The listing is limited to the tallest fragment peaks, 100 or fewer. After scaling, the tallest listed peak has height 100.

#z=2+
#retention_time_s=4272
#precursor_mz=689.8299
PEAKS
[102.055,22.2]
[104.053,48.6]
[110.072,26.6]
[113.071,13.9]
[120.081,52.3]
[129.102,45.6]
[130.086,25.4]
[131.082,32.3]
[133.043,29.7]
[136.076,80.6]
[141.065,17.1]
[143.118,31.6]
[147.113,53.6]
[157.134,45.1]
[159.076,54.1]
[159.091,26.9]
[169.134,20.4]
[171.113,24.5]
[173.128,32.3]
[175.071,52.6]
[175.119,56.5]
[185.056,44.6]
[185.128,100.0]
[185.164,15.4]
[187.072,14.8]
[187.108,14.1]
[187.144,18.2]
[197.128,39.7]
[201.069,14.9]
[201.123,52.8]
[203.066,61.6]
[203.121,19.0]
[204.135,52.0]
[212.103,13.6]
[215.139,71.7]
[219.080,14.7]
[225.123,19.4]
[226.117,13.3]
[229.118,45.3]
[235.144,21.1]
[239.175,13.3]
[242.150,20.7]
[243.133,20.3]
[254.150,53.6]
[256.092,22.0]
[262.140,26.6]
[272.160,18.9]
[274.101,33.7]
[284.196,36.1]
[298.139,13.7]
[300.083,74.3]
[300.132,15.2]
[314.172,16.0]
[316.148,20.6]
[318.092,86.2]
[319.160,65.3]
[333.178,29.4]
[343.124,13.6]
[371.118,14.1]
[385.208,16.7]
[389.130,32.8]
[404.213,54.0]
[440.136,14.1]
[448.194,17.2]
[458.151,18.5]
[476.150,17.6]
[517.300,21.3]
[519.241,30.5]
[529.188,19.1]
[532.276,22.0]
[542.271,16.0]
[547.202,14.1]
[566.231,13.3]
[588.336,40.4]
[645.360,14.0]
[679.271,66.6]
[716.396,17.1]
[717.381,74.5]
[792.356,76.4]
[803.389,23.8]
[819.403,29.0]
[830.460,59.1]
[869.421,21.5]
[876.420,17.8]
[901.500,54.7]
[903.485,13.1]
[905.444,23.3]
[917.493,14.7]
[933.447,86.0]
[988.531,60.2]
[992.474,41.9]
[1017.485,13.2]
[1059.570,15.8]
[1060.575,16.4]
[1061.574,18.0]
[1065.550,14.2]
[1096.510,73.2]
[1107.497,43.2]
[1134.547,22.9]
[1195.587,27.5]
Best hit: GTLDSLLC(cam)AEN(deam)GK
Est. probability: 99%
Mods: carbamidomethylation on C8 and deamidation on N11 | Chemical formula: C56H95N15O23S | Mass error: +0.5 ppm | Matched intensity: 24% | Bond coverage: 10 of 12 | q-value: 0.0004 | Source protein: Endothelin-converting enzyme 2 (GL50803_004349, A8B1X1) | Observed mass: 1377.645 Da | Residues whose order the peaks leave open: G1-T2, A9-E10
Fragment assignments: y7 at 792.356, y6 at 679.271, y3 at 319.160, b2 at 159.076, b3-18 at 254.150, y1 at 147.113, y2 at 204.135, y1-18 at 129.102, y10 at 1107.497, y9 at 992.474, a2 at 131.082, y5 at 519.241, imm(C(cam)) at 133.043, y1-17 at 130.086, y8 at 905.444, imm(E) at 102.055, int(LDS) at 316.148, b3 at 272.160, b2-18 at 141.065, y2-17 at 187.108, int(LDS-18) at 298.139

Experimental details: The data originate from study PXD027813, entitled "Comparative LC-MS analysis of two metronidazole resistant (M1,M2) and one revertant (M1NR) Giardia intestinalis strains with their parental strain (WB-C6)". The sample was sourced from Giardia lamblia ATCC 50803. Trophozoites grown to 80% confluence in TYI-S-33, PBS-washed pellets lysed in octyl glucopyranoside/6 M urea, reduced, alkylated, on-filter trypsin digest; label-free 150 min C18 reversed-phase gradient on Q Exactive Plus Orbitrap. Recorded for this sample: material: trophozoite cells; medium: TYI-S-33; strain: WB-C6; genotype: parental, metronidazole sensitive. Proteins were proteolysed with trypsin. The instrument was Q Exactive Plus, and the fragmentation method was HCD.